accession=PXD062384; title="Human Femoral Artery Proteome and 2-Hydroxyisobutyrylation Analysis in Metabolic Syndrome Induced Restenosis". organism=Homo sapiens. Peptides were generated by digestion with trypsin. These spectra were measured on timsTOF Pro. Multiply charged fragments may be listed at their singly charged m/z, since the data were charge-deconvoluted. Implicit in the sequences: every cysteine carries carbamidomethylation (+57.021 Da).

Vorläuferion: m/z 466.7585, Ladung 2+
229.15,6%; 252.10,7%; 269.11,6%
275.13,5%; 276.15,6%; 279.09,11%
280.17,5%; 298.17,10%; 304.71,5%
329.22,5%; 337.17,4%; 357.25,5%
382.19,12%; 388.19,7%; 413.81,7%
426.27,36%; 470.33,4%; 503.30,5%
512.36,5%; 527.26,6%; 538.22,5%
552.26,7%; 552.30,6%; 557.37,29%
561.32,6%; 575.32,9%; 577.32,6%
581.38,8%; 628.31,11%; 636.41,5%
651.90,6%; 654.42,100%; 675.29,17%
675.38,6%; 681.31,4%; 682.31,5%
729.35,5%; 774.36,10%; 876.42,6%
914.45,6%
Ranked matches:
1. YDPSLKPL	99%
PTMs: none | Calculated mass: 931.5015 Da | Precursor mass error: +1.0 ppm | Explained intensity: 53% | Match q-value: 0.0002 | Source protein: Carbonic anhydrase 2 (CA2, P00918) | Organism: Homo sapiens | Precursor neutral mass: 931.502 Da | Termini: one end was not made by the enzyme | Order not shown by the fragments: Y1-D2, P7-L8
Explained peaks: 229.15 is y2 +PL, 357.25 is y3 +K, 470.33 is y4 +L, 557.37 is y5 +S, 654.42 is y6 +P, 279.09 is b2 +YD, 636.41 is y6-H2O, 280.17 is PSL-H2O internal, 298.17 is PSL internal, 329.22 is SLK internal, 426.27 is PSLK internal